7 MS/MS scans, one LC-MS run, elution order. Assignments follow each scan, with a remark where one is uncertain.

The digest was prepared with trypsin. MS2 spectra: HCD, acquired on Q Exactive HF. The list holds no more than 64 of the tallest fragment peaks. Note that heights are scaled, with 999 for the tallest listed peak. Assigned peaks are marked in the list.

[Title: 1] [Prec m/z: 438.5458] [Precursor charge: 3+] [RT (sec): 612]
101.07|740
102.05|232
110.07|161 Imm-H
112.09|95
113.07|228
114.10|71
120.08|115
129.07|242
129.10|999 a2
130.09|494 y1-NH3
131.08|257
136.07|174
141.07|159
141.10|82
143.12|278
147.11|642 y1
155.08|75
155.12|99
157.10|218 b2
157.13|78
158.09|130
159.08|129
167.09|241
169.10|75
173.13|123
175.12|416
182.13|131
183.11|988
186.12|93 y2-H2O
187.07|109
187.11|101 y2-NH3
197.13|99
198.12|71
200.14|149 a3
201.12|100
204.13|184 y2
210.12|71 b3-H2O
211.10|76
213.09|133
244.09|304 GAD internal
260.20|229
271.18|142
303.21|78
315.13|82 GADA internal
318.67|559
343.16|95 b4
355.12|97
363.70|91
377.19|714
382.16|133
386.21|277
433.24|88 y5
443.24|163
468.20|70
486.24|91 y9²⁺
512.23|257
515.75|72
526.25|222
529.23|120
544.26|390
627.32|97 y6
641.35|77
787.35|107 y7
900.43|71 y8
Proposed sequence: VGADALC(+57.02)H(+57.02)GATGK [likely, 75%]

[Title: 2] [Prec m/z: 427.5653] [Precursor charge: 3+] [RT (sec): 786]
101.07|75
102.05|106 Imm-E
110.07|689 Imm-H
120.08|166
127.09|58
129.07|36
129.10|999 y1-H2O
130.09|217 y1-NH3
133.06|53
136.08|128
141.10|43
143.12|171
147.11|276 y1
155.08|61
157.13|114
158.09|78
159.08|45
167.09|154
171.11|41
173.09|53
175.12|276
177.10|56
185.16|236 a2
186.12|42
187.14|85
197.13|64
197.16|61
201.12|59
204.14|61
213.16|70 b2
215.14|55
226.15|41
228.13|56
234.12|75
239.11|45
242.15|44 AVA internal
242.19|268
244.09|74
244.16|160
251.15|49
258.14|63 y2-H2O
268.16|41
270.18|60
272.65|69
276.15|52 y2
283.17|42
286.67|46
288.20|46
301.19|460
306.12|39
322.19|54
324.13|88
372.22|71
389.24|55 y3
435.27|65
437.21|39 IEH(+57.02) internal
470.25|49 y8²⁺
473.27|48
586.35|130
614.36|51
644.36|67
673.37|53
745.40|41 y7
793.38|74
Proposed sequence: VIEH(+57.02)AVADLEK [likely, 65%]

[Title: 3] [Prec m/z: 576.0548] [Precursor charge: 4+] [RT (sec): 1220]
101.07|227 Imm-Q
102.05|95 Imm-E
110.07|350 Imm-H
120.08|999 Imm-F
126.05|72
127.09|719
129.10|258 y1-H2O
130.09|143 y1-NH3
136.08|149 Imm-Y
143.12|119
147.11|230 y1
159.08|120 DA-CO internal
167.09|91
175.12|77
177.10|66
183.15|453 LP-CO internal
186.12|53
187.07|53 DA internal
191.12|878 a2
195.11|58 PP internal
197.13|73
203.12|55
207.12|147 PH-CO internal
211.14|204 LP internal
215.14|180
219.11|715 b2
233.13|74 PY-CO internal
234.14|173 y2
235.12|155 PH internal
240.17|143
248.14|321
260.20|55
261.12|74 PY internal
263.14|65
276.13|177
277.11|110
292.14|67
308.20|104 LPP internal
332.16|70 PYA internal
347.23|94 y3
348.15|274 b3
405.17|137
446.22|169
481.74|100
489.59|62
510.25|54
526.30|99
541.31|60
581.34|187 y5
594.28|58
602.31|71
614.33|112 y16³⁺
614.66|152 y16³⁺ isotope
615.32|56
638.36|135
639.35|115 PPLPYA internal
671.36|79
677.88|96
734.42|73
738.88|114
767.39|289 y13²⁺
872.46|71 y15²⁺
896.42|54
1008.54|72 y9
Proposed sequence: AFELPPLPYAH(+57.02)DALQPHISK [toss-up, 50%]; else AFELPPLPYAHDALQPH(+57.02)ISK [long shot, 15%]
The fragments leave the site open.

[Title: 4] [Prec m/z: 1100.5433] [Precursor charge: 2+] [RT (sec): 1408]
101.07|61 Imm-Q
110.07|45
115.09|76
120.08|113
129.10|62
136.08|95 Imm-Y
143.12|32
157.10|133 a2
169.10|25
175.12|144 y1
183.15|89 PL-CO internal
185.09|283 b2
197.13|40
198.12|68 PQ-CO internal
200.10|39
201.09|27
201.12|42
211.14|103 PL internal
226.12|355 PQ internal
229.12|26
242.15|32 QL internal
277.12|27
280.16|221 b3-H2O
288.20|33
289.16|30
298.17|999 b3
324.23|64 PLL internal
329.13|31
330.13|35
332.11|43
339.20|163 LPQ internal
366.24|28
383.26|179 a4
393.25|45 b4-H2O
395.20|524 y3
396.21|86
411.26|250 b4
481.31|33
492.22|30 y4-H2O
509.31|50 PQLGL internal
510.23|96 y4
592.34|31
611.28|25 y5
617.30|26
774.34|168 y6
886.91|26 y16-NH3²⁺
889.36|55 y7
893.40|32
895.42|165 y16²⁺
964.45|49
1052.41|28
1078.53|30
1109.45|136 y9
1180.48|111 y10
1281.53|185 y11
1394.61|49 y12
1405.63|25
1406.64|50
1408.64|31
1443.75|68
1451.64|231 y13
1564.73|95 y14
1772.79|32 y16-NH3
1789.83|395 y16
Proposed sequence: SPLLPQLGLTAGYDYTN(+0.98)GYR [near certain, 99%]
Order not fixed by the main ion series: S1-P2, P5-Q6, G12-Y13, G18-Y19

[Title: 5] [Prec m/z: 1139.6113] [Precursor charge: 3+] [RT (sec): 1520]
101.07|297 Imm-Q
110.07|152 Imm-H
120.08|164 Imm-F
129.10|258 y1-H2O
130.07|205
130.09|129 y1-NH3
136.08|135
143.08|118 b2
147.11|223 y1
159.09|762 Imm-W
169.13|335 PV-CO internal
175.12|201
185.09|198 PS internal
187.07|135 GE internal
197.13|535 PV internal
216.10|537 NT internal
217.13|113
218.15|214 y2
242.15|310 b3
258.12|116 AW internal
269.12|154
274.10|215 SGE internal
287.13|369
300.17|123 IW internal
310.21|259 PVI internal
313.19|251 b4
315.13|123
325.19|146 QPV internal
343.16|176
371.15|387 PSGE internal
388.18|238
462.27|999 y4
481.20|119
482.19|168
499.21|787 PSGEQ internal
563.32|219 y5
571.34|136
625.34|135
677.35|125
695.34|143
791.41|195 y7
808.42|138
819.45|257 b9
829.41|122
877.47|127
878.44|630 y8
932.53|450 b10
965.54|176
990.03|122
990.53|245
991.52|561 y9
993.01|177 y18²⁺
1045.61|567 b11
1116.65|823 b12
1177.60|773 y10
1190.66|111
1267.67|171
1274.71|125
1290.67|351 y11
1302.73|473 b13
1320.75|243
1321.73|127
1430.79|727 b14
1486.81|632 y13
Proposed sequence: AAVALQGAHLLAWQPSGEQPVIWLSNNTPFAK picked at isotope +2 [very likely, 90%]
Order not fixed by the main ion series: L5-H9, P15-Q19, P20-V21, P29-F30

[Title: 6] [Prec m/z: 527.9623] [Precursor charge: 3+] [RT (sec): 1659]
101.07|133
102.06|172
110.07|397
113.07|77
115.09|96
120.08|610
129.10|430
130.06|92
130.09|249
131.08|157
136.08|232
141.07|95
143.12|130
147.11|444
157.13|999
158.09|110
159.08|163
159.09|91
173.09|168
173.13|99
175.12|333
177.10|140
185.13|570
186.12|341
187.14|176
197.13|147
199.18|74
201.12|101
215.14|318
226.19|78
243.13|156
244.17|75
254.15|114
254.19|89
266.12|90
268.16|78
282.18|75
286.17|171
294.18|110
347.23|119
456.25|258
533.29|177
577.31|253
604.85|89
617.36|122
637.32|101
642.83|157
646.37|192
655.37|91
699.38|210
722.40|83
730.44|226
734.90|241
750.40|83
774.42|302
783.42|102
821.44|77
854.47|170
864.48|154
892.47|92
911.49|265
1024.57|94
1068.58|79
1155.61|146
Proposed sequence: no reliable match

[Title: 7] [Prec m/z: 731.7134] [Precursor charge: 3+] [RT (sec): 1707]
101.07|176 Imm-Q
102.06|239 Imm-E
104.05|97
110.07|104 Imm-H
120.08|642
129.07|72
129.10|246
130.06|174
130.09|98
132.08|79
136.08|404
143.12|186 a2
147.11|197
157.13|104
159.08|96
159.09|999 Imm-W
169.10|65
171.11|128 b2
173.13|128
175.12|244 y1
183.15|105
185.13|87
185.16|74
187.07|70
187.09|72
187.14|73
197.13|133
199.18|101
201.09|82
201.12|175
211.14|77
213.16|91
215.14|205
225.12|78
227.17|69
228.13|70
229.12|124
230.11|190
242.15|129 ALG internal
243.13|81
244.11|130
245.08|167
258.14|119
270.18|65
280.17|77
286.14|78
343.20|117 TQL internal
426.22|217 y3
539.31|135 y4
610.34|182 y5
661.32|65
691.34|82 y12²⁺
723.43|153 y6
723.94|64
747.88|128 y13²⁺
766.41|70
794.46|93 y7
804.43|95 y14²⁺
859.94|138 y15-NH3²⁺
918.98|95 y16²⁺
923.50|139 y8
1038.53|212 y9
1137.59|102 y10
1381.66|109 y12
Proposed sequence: LGWTQLLDEVDEALALGH(+57.02)R [likely, 75%]